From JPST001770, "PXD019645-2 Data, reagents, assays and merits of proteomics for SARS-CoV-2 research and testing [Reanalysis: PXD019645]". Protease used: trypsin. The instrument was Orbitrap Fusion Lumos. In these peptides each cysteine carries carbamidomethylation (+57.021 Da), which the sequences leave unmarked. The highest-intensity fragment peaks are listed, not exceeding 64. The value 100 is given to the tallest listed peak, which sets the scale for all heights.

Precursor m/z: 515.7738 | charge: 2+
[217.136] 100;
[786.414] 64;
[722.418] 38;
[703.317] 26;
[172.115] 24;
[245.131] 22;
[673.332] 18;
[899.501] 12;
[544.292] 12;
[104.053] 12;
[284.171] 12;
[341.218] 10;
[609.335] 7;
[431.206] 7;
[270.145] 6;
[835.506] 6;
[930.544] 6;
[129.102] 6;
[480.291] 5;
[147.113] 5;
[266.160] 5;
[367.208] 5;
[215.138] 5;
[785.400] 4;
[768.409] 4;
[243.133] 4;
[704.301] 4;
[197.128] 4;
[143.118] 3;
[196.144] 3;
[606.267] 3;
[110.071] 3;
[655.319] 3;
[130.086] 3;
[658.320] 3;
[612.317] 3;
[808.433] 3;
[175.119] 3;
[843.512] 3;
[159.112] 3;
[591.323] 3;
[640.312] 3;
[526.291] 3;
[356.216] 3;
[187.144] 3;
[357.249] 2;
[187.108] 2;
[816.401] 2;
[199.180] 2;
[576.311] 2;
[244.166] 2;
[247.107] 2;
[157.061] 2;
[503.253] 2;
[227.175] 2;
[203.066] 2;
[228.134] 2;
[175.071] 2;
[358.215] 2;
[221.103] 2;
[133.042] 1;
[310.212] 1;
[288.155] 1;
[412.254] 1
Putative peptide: MILEIM(+15.99)HK
Confidence: secure, 99%
PTMs: oxidation on M6
Calculated monoisotopic mass: 1029.5351 Da
Mass error: -2.0 ppm
Backbone bonds with an ion: 7 of 7
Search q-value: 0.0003
Observed mass: 1029.533 Da
Stretches of unproven order: none
Marked peaks:
a2	217.136
y6	786.414
y6-CH4SO	722.418
b2	245.131
y5	673.332
y7	899.501
y4	544.292
M immonium	104.053
y2	284.171
y5-CH4SO	609.335
y3	431.206
y7-CH4SO	835.506
y1-H2O	129.102
y4-CH4SO	480.291
y1	147.113
y2-H2O	266.160
y3-CH4SO	367.208
int LE-CO	215.138
y6-H2O	768.409
int LE	243.133
H immonium	110.071
y5-H2O	655.319
y1-NH3	130.086
int ILE	356.216
int IL-CO	199.180
int LEIM(+15.99)	503.253
int IL	227.175
b3	358.215